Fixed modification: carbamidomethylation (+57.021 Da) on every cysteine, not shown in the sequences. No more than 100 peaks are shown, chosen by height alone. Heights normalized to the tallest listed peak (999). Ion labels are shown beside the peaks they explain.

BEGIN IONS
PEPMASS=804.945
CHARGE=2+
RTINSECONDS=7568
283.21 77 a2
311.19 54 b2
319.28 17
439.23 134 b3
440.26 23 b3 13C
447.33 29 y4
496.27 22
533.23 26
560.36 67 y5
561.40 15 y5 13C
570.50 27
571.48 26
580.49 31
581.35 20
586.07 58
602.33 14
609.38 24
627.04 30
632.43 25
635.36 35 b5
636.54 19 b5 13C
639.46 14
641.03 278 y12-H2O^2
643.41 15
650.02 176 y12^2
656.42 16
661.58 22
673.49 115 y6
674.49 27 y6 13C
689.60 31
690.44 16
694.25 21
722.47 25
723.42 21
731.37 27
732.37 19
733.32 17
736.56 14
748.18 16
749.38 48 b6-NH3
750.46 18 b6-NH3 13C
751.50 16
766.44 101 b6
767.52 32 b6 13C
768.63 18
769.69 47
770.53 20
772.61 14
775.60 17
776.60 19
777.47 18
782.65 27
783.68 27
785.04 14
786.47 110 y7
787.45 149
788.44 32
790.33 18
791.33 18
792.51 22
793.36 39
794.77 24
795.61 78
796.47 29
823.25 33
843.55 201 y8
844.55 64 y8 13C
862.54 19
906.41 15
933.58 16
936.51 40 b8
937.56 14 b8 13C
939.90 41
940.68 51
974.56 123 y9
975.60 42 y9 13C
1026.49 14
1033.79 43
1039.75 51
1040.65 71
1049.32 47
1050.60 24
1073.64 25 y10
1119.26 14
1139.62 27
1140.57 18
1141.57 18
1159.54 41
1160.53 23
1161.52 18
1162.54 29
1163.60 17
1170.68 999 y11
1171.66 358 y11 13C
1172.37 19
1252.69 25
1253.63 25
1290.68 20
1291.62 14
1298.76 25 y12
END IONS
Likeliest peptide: FYQPVMGIILQTAK (secure)
PTMs: none; Elemental formula: C76H121N17O19S; Calculated mass: 1607.8745 Da

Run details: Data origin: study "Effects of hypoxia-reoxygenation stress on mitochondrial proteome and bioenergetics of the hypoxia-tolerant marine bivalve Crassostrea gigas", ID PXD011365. Taxon: Magallana gigas. Experimental condition: material: gill mitochondria; extract: phosphoprotein-enriched mitochondrial proteins. The enzyme used for digestion was trypsin. Precursor fragmentation: CID. Fragment tolerance: 0.5 m/z.